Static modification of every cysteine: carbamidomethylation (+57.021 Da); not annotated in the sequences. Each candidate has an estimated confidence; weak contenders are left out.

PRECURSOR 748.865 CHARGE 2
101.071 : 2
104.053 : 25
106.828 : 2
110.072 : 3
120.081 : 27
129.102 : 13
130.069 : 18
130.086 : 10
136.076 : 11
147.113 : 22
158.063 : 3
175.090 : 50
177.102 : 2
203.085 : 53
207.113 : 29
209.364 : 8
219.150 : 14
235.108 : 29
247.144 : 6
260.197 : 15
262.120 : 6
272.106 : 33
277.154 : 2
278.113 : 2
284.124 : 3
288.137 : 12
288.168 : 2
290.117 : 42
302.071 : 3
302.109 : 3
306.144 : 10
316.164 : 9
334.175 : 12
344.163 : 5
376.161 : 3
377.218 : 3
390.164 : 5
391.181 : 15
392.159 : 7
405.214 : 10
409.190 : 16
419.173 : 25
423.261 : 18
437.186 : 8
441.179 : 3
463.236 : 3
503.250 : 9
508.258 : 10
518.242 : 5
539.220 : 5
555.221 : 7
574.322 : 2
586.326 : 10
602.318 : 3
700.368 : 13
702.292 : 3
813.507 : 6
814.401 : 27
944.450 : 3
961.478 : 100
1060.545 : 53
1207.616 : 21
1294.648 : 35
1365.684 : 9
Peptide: MASFVFNNYYLK (near certain)
Formula: C72H101N15O18S
Monoisotopic mass: 1495.7170 Da
Matched intensity: 85%
Backbone bonds with an ion: 10 of 11
Residues the ladder does not order: F6-N7
Annotation: y1 147.113 | y2 260.197 | y3 423.261 | y4 586.326 | y5 700.368 | y7 961.478 | y8 1060.545 | y9 1207.616 | y10 1294.648 | y11 1365.684 | b2 203.085 | b3 290.117 | b4 437.186 | y1-H2O 129.102 | y1-NH3 130.086 | y7-NH3 944.450 | b3-H2O 272.106 | b4-H2O 419.173 | b5-H2O 518.242 | a2 175.090 | a3 262.120 | a4 409.190 | int SF-CO 207.113 | int FV-CO 219.150 | int SF 235.108 | int FV 247.144 | int YL 277.154 | int NY 278.113 | int ASF-H2O 288.137 | int ASF 306.144 | int SFV-H2O 316.164 | int SFV 334.175 | int FNN 376.161 | int NNY 392.159 | int ASFV 405.214 | int NYY 441.179 | int FVFN 508.258 | int NNYY 555.221 | imm M 104.053 | imm F 120.081 | imm Y 136.076

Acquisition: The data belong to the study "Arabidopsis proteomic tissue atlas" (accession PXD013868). This one is from Arabidopsis thaliana. Sample conditions: strain: Columbia-0; genotype: wild type. Proteolysis: trypsin. Spectra were acquired by HCD fragmentation; the instrument was Q Exactive HF.